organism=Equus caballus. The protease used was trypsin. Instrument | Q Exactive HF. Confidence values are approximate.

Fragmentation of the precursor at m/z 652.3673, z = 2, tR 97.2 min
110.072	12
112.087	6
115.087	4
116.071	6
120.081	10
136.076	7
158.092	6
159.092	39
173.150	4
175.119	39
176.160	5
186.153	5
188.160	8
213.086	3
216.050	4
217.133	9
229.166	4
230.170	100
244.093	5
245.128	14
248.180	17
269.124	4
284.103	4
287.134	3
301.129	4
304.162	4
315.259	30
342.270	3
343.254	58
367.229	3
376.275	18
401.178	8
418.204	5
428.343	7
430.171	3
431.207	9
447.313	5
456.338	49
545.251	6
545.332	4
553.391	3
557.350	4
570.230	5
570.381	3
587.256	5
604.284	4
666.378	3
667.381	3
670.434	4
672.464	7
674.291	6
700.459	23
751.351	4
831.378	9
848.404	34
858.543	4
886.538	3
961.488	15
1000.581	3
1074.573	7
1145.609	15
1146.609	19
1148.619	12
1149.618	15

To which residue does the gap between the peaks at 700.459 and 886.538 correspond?
gap=186.079; residue=tryptophan (W); residue mass=186.079

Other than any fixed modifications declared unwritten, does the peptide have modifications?
The answer is yes: a TMT 6/10/11-plex tag on the N-terminus.

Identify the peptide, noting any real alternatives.
[+229.1629]-LLPFWNER
Certainty: 99%

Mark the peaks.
[(112.087, "immonium R-NH3"), (120.081, "immonium F"), (158.092, "y1-NH3"), (159.092, "immonium W"), (175.119, "y1"), (217.133, "internal PF-CO"), (230.170, "whole tag"), (244.093, "internal NE"), (245.128, "internal PF"), (287.134, "y2-NH3"), (301.129, "internal WN"), (304.162, "y2"), (315.259, "a1"), (343.254, "b1"), (401.178, "y3-NH3"), (418.204, "y3"), (428.343, "a2"), (430.171, "internal WNE"), (431.207, "internal PFW"), (456.338, "b2"), (545.251, "internal PFWN"), (553.391, "b3"), (587.256, "y4-NH3"), (604.284, "y4"), (672.464, "a4"), (674.291, "internal PFWNE"), (700.459, "b4"), (751.351, "y5"), (831.378, "y6-NH3"), (848.404, "y6"), (858.543, "a5"), (886.538, "b5"), (961.488, "y7"), (1000.581, "b6")]